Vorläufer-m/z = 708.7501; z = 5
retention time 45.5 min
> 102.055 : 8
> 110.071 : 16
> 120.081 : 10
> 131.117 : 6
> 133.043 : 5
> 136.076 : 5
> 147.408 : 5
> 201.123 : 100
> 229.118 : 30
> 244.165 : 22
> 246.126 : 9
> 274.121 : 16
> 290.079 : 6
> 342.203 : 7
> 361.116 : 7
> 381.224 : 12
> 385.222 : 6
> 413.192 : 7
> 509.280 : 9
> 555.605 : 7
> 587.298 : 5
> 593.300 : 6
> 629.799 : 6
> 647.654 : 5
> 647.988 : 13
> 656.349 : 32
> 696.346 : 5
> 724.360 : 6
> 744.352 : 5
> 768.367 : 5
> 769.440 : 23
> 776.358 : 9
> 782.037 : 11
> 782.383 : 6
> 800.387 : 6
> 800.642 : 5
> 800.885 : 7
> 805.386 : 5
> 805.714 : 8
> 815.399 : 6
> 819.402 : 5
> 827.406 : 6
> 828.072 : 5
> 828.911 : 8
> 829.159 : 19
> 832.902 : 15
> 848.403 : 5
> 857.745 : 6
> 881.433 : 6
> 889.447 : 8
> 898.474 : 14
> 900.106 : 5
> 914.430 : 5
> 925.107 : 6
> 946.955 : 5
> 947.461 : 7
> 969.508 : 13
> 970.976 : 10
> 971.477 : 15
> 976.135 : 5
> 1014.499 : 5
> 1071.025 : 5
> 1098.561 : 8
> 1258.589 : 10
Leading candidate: DILC(cam)LVEHNGIHPEQHIYIC(cam)EAELFQHPK
Posterior probability: 90%
Other candidates: none
Mods: carbamidomethylation on C4 and carbamidomethylation on C20
Chemical formula: C158H239N43O46S2
Calculated monoisotopic mass: 3538.7126 Da
Error: +0.4 ppm
Explained intensity: 64%
Cleavages seen: 12 of 28
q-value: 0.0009
Observed mass: 3538.714 Da
Peak assignments: imm. E 102.06; imm. H 110.07; imm. F 120.08; imm. C(cam) 133.04; imm. Y 136.08; a2 201.12; b2 229.12; y2 244.17; internal LC(cam)-28 246.13; internal LC(cam) 274.12; internal C(cam)E 290.08; b3 342.20; internal C(cam)EA 361.12; y3 381.22; y6(2+) 385.22; internal FQH 413.19; y4 509.28; y10(2+) 629.80; y5 656.35; internal PEQHIY 768.37; y6 769.44; b14-18(2+) 805.39; y13-18(2+) 815.40; b21(3+) 857.75; b22(3+) 881.43; y7 898.47; b16(2+) 946.96; b16(2+) iso1 947.46; y8 969.51; y9 1098.56; y10 1258.59

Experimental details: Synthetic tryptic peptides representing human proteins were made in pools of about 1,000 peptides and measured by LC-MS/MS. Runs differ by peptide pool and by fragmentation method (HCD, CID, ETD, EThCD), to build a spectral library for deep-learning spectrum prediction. Sample conditions: run type: standard; material: synthetic tryptic peptide pool. The mass spectrometer used was Orbitrap Fusion ETD, with HCD as the fragmentation method. Material: synthetic peptides.